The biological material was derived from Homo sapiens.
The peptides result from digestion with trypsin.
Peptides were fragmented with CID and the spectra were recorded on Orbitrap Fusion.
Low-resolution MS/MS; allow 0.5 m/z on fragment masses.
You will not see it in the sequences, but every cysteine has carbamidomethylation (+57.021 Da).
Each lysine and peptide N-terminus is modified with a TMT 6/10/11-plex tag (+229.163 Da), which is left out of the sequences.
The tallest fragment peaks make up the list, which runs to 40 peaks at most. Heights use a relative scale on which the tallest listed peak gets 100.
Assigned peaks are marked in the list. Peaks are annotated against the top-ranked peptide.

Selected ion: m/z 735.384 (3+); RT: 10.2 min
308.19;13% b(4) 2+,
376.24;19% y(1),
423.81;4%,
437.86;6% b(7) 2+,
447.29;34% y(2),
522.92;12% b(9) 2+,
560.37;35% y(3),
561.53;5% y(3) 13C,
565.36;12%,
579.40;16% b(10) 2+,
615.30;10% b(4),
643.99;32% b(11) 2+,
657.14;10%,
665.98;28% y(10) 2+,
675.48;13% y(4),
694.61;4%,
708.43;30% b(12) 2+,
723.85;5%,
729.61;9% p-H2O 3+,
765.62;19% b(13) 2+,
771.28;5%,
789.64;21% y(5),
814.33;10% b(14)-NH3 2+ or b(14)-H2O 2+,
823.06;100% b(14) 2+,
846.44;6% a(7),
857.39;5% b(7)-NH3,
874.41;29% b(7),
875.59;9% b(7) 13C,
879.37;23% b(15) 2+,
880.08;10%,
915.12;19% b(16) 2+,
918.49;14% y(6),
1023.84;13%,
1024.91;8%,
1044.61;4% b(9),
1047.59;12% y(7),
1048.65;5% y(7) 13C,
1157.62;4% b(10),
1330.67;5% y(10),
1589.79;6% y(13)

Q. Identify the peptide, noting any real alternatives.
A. RGGDAGMP[Oxidation]GIEENDLAK
Est. probability: 98%

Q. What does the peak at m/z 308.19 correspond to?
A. It is b(4) 2+ at m/z 308.19: the first 4 residues (RGGD), charge 2+.

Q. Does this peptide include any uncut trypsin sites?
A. Uncut after R1; total 1.

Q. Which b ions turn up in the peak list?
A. b4, b7, b9, b10, b11, b12, b13, b14, b15 and b16.